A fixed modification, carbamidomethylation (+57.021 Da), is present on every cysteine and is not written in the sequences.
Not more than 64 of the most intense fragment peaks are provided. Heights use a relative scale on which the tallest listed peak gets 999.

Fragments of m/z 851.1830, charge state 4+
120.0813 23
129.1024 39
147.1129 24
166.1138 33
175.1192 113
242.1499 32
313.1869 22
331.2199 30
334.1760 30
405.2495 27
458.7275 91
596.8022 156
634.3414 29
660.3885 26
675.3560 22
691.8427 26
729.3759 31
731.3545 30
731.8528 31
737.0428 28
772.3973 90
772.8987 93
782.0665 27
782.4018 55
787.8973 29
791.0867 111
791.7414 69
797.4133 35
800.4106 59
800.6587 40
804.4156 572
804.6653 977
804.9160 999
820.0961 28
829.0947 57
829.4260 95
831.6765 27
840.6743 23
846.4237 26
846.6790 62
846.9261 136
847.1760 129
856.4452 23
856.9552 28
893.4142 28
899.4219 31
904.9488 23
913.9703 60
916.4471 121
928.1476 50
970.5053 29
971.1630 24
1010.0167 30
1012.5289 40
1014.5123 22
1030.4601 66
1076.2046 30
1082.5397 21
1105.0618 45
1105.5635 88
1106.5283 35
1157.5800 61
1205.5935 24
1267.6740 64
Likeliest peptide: ADFREPNAEVPRPIPHIGPDYIPTEEERR picked at isotope +1 (probable, 90%)
Modifications: none | Chemical formula: C150H230N44O47 | Matched intensity: 79% | Backbone bonds with an ion: 12 of 28 | Taxon: Homo sapiens | Residues whose order the peaks leave open: A1-D2, F3-R4, P6-E9, V10-R12, P13-I14, P15-H16, G18-D20, Y21-I22, P23-E27
Interpreted peaks:
- 120.08: imm. F
- 166.11: y2²⁺
- 175.12: y1
- 331.22: y2
- 458.73: y7²⁺
- 596.80: y9²⁺
- 691.84: b12²⁺
- 731.35: y12²⁺
- 731.85: b13-NH3²⁺
- 737.04: b20³⁺
- 787.90: y13²⁺
- 791.09: y20³⁺
- 804.42: y27⁴⁺
- 804.67: y27⁴⁺ iso1
- 804.92: y27⁴⁺ iso2
- 829.09: b22³⁺
- 829.43: b22³⁺ iso1
- 846.42: parent-H2O⁴⁺
- 846.68: parent-NH3⁴⁺
- 846.93: parent-NH3⁴⁺ iso1
- 847.18: parent-NH3⁴⁺ iso2
- 899.42: y7-NH3
- 904.95: y15²⁺
- 913.97: b16²⁺
- 916.45: y7
- 928.15: y24³⁺
- 970.51: b17²⁺
- 971.16: y25³⁺
- 1010.02: y17²⁺
- 1030.46: b9
- 1076.20: b28³⁺
- 1105.06: b20²⁺
- 1105.56: b20²⁺ iso1

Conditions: The sample originates from Homo sapiens. Sample conditions: material: kidney tissue; method: LC-MS/MS, Q Exactive HF. Digestion protease: trypsin. For these spectra the fragmentation method was HCD.